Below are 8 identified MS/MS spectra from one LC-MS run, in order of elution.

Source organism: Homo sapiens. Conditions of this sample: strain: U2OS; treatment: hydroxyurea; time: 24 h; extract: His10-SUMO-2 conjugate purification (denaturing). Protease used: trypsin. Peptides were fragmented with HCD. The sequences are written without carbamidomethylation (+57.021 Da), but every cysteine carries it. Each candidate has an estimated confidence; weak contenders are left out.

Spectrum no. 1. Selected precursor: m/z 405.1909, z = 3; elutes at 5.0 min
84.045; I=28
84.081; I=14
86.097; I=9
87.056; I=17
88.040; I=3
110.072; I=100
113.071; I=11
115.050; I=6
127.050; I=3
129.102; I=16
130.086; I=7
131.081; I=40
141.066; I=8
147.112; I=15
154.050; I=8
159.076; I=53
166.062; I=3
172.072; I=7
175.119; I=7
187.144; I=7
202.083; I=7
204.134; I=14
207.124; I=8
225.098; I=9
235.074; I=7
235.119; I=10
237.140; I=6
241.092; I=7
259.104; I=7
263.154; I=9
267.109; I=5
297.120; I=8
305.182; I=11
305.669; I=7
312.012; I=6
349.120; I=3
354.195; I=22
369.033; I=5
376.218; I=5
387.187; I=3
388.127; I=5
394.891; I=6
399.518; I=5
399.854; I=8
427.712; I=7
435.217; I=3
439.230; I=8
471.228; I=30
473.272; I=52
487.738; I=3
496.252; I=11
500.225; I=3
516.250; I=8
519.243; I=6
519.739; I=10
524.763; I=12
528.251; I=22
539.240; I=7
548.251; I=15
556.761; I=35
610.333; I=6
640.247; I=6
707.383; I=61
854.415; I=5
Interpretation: TGNSM(ox)PHPATGK
Assignment confidence: firm
Assigned peaks: 147.112 is y(1) | 204.134 is y(2) | 305.182 is y(3) | 376.218 is y(4) | 473.272 is y(5) | 237.140 is y(5)++ | 610.333 is y(6) | 305.669 is y(6)++ | 707.383 is y(7) | 354.195 is y(7)++ | 854.415 is y(8) | 427.712 is y(8)++ | 471.228 is y(9)++ | 528.251 is y(10)++ | 556.761 is y(11)++ | 159.076 is b(2) | 129.102 is y(1)-H2O | 130.086 is y(1)-NH3 | 439.230 is y(9)-CH4SO++ | 496.252 is y(10)-CH4SO++ | 519.243 is y(10)-H2O++ | 519.739 is y(10)-NH3++ | 524.763 is y(11)-CH4SO++ | 548.251 is y(11)-NH3++ | 141.066 is b(2)-H2O | 131.081 is a(2) | 399.518 is prec-NH3+++ | 172.072 is internal-GN | 202.083 is internal-NS | 207.124 is internal-PH-CO | 235.074 is internal-SM(ox) | 235.119 is internal-PH | 241.092 is internal-GNS-H2O | 259.104 is internal-GNS | 349.120 is internal-NSM(ox) | 84.081 is immonium K-NH3 | 87.056 is immonium N | 110.072 is immonium H | 399.854 is prec-NH3+++ 13C

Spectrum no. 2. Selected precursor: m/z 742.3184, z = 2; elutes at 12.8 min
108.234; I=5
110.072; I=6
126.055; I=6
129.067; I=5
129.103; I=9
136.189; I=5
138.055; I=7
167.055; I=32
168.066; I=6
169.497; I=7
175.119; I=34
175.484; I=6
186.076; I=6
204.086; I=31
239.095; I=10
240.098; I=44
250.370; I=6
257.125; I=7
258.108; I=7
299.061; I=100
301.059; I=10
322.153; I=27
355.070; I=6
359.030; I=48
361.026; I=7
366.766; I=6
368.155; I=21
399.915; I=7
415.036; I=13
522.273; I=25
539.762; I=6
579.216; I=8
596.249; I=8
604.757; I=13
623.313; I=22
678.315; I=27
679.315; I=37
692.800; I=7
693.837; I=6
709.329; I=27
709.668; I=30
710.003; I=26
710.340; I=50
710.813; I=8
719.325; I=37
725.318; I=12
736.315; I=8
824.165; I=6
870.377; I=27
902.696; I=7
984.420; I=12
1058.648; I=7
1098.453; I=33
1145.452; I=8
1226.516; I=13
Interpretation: EQQNNCSTSLM(ox)R
Assignment confidence: firm
Assigned peaks: 175.119 is y(1) | 322.153 is y(2) | 522.273 is y(4) | 623.313 is y(5) | 710.340 is y(6) | 870.377 is y(7) | 984.420 is y(8) | 1098.453 is y(9) | 1226.516 is y(10) | 258.108 is b(2) | 604.757 is y(10)-H2O++ | 240.098 is b(2)-H2O | 368.155 is b(3)-H2O | 596.249 is b(5)-H2O | 1145.452 is b(10)-NH3

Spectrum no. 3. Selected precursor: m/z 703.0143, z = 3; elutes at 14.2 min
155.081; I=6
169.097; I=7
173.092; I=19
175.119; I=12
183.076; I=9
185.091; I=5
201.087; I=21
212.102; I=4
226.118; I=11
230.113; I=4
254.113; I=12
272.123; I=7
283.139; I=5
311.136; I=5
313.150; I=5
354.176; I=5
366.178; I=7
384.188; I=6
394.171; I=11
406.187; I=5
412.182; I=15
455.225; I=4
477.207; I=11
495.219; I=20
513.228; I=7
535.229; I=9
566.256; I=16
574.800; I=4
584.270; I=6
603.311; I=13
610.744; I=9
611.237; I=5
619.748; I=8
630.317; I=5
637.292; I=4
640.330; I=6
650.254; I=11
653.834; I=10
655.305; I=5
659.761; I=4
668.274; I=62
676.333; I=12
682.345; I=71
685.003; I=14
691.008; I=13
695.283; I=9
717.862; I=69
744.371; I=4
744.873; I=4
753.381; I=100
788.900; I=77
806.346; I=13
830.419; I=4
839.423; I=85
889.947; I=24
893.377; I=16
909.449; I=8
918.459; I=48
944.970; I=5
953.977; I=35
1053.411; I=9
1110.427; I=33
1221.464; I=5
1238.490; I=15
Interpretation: EAAGTTAAAGTGGATEQPPRHR
Assignment confidence: firm
Assigned peaks: 175.119 is y(1) | 574.800 is y(10)++ | 603.311 is y(11)++ | 653.834 is y(12)++ | 682.345 is y(13)++ | 717.862 is y(14)++ | 753.381 is y(15)++ | 788.900 is y(16)++ | 839.423 is y(17)++ | 889.947 is y(18)++ | 918.459 is y(19)++ | 953.977 is y(20)++ | 201.087 is b(2) | 272.123 is b(3) | 744.371 is y(15)-H2O++ | 744.873 is y(15)-NH3++ | 830.419 is y(17)-H2O++ | 909.449 is y(19)-H2O++ | 944.970 is y(20)-H2O++ | 183.076 is b(2)-H2O | 254.113 is b(3)-H2O | 311.136 is b(4)-H2O | 412.182 is b(5)-H2O | 513.228 is b(6)-H2O | 584.270 is b(7)-H2O | 655.305 is b(8)-H2O | 173.092 is a(2) | 212.102 is internal-AGT-H2O | 226.118 is internal-QP | 230.113 is internal-AGT

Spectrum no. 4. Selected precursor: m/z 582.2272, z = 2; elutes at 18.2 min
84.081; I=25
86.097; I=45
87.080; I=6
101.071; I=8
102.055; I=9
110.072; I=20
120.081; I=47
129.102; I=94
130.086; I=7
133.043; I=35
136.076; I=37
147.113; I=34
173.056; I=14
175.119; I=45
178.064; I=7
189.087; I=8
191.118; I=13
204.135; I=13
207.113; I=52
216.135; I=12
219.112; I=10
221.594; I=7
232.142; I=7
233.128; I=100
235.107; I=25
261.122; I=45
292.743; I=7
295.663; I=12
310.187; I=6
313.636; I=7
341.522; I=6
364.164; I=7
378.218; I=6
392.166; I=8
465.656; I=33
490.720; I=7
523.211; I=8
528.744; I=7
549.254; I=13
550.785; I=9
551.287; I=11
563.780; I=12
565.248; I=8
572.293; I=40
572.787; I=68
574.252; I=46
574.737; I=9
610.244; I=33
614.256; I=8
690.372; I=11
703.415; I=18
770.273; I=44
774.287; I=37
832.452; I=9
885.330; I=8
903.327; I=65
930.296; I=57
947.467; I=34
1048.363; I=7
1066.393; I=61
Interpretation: PYECSYCGK
Assignment confidence: firm
Assigned peaks: 147.113 is y(1) | 204.135 is y(2) | 364.164 is y(3) | 614.256 is y(5) | 774.287 is y(6) | 903.327 is y(7) | 1066.393 is y(8) | 261.122 is b(2) | 129.102 is y(1)-H2O | 130.086 is y(1)-NH3 | 885.330 is y(7)-H2O | 233.128 is a(2) | 84.081 is immonium K-NH3 | 102.055 is immonium E | 133.043 is immonium C(cam) | 136.076 is immonium Y

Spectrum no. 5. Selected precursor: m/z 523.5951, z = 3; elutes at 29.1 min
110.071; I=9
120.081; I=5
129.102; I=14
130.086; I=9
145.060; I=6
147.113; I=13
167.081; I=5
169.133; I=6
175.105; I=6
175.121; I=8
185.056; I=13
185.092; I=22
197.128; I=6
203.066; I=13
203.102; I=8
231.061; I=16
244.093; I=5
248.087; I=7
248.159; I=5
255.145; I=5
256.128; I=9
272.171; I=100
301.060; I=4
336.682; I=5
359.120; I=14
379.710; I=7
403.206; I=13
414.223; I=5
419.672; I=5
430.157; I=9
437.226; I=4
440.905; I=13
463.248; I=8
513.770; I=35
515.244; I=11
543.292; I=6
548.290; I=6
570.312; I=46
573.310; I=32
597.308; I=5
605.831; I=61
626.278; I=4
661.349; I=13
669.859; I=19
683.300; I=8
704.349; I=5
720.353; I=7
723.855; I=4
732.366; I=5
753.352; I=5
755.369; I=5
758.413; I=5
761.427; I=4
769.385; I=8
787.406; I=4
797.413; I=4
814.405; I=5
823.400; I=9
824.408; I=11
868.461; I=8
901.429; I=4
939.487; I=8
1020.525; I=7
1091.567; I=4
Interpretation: DDQALTRPEAAEPR
Assignment confidence: firm
Assigned peaks: 175.121 is y(1) | 272.171 is y(2) | 543.292 is y(5) | 769.385 is y(7) | 463.248 is y(8)++ | 513.770 is y(9)++ | 570.312 is y(10)++ | 605.831 is y(11)++ | 669.859 is y(12)++ | 231.061 is b(2) | 359.120 is b(3) | 430.157 is b(4) | 255.145 is y(2)-NH3 | 661.349 is y(12)-NH3++ | 626.278 is b(6)-H2O | 203.066 is a(2) | 244.093 is internal-DQ

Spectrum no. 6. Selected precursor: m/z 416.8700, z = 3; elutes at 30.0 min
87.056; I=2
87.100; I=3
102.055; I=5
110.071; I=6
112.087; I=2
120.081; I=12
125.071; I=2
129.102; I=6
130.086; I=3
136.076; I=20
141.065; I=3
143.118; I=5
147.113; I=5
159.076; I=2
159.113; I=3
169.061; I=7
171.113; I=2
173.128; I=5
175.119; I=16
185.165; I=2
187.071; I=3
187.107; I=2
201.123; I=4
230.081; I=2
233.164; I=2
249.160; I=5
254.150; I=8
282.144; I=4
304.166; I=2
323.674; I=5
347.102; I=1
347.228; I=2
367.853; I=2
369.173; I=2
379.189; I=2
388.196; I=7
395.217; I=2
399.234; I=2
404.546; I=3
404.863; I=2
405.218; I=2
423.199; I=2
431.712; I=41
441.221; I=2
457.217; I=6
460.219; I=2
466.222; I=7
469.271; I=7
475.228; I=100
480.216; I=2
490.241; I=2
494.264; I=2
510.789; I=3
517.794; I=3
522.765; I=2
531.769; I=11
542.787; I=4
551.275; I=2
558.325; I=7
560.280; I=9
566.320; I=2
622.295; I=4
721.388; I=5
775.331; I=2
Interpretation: EGLSSERWER
Assignment confidence: firm
Assigned peaks: 175.119 is y(1) | 490.241 is y(3) | 323.674 is y(4)++ | 388.196 is y(5)++ | 431.712 is y(6)++ | 475.228 is y(7)++ | 531.769 is y(8)++ | 560.280 is y(9)++ | 187.071 is b(2) | 379.189 is y(5)-H2O++ | 423.199 is y(6)-NH3++ | 466.222 is y(7)-H2O++ | 522.765 is y(8)-H2O++ | 551.275 is y(9)-H2O++ | 169.061 is b(2)-H2O | 282.144 is b(3)-H2O | 369.173 is b(4)-H2O | 102.055 is a(1) | 159.076 is a(2) | 143.118 is internal-GL-CO | 171.113 is internal-GL | 173.128 is internal-LS-CO | 201.123 is internal-LS | 112.087 is immonium R-NH3

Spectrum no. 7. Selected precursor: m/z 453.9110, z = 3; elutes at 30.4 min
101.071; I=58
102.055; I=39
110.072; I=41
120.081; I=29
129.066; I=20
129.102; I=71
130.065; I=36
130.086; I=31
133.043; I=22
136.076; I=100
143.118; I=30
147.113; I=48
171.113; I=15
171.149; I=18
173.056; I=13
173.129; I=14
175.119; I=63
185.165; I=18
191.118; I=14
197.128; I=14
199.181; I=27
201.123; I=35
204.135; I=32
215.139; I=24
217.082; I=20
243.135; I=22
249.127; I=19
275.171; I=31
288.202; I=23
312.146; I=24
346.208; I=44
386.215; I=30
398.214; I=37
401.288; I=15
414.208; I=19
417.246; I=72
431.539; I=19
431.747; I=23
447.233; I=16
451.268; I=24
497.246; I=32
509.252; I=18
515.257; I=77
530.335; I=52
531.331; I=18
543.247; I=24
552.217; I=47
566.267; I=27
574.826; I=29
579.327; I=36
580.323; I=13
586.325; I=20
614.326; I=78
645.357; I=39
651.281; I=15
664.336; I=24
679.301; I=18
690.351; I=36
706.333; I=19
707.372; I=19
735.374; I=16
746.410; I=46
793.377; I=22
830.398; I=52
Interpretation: RQETVTDLAAAGK
Assignment confidence: firm
Assigned peaks: 147.113 is y(1) | 204.135 is y(2) | 275.171 is y(3) | 346.208 is y(4) | 417.246 is y(5) | 530.335 is y(6) | 645.357 is y(7) | 746.410 is y(8) | 414.208 is b(3) | 515.257 is b(4) | 614.326 is b(5) | 830.398 is b(7) | 129.102 is y(1)-H2O | 130.086 is y(1)-NH3 | 497.246 is b(4)-H2O | 249.127 is b(4)-H2O++ | 386.215 is a(3) | 101.071 is immonium Q | 102.055 is immonium E

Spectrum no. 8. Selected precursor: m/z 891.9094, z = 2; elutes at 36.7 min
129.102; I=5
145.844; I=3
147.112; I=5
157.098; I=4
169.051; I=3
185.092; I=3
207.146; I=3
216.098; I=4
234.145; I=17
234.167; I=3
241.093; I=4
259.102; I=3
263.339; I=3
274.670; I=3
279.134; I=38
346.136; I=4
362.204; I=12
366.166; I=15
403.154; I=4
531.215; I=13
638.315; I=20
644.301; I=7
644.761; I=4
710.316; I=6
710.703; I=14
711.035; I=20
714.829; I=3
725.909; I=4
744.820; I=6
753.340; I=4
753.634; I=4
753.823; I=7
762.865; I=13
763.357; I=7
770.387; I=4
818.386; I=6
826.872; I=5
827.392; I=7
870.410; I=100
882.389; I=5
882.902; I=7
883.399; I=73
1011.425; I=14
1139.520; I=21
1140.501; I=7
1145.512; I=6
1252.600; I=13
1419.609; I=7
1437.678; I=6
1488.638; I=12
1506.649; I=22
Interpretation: (carb)-SQSGQIKEEDFEQSK
Assignment confidence: firm
Assigned peaks: 147.112 is y(1) | 234.145 is y(2) | 362.204 is y(3) | 638.315 is y(5) | 753.340 is y(6) | 882.389 is y(7) | 1011.425 is y(8) | 1139.520 is y(9) | 1252.600 is y(10) | 1437.678 is y(12) | 762.865 is y(13)++ | 259.102 is b(2) | 346.136 is b(3) | 403.154 is b(4) | 531.215 is b(5) | 644.301 is b(6) | 1145.512 is b(10) | 129.102 is y(1)-H2O | 818.386 is y(14)-NH3++ | 241.093 is b(2)-H2O | 882.902 is prec-H2O++ | 883.399 is prec-NH3++ | 216.098 is internal-QS